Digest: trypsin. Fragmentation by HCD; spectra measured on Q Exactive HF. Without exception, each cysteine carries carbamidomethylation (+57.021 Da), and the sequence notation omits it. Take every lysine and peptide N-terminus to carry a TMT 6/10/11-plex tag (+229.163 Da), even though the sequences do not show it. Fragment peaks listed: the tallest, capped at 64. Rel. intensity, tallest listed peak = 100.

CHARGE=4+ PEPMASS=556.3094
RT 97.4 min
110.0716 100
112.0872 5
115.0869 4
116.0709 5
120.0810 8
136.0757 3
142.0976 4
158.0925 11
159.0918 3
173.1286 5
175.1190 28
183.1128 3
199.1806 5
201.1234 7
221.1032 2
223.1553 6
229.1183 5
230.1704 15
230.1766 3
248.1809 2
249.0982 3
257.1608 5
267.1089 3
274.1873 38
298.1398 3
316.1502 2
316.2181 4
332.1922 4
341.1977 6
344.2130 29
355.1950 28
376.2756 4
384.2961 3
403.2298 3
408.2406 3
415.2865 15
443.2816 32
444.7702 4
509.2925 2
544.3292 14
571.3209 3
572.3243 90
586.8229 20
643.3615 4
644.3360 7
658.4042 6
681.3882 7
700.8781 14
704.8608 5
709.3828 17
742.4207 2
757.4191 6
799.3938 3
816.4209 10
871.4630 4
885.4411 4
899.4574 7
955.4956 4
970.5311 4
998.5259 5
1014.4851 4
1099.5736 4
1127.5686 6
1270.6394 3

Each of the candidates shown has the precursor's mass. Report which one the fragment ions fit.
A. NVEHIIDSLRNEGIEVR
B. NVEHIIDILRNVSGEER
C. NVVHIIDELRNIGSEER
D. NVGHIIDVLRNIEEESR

(A)
b and y ion matches: 13 for A, 10 for B, 3 for C and 3 for D.

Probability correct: 99%
Peak assignments:
110.0716 → imm(H)
572.3243 → b3
274.1873 → y2
443.2816 → b2
344.2130 → b1
355.1950 → b4(2+)
175.1190 → y1
586.8229 → y10(2+)
709.3828 → b4
415.2865 → a2
230.1704 → whole tag
544.3292 → a3
700.8781 → y12(2+)
158.0925 → y1-17
816.4209 → y7
644.3360 → y11(2+)
681.3882 → a4
201.1234 → internal SL
757.4191 → y13(2+)
229.1183 → internal VE
112.0872 → imm(R-17)
257.1608 → y2-17
173.1286 → internal SL-28
955.4956 → y8-17
316.2181 → a1
183.1128 → internal SL-18
298.1398 → internal IDS-18
403.2298 → y3
1270.6394 → y11-17
267.1089 → internal EH
249.0982 → internal EH-18
799.3938 → y7-17
316.1502 → internal IDS